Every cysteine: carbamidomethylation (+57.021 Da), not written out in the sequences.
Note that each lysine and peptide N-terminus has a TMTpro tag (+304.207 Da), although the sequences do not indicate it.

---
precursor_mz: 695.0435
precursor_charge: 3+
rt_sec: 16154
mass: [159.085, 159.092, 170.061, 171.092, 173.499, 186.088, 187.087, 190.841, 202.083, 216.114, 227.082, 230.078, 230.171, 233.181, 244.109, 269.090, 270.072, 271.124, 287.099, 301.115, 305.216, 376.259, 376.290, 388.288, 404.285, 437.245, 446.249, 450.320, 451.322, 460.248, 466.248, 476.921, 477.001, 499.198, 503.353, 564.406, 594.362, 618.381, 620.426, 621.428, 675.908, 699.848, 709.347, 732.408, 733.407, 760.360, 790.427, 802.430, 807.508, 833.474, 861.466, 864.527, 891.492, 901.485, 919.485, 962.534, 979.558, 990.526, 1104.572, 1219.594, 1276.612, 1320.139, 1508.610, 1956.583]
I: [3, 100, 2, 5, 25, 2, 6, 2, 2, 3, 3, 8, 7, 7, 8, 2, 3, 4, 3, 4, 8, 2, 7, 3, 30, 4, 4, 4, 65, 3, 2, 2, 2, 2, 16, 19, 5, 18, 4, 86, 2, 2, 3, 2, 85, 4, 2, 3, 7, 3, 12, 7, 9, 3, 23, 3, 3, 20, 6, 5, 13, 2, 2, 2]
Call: VVDDWANDGWGLK, almost certain, 99%
PTMs: only the fixed ones; Bonds covered: 12 of 12; From protein: Calnexin (Canx, P35564)
Matched peaks: 159.092 -> immonium W, 186.088 -> int(AN), 202.083 -> int(ND-28), 216.114 -> int(GW-28), 230.078 -> int(ND), 244.109 -> int(GW), 287.099 -> int(NDG), 301.115 -> int(AND), 305.216 -> whole tag, 376.290 -> a1, 404.285 -> b1, 451.322 -> y1, 503.353 -> b2, 564.406 -> y2, 618.381 -> b3, 621.428 -> y3, 733.407 -> b4, 807.508 -> y4, 864.527 -> y5, 891.492 -> a5, 901.485 -> b5-18, 919.485 -> b5, 962.534 -> y6-17, 979.558 -> y6, 990.526 -> b6, 1104.572 -> b7, 1219.594 -> b8, 1276.612 -> b9

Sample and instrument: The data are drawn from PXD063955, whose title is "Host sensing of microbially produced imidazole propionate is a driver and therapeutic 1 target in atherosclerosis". Sample organism: Mus musculus. Peptides were generated by digestion with trypsin. Acquisition: HCD on Orbitrap Fusion.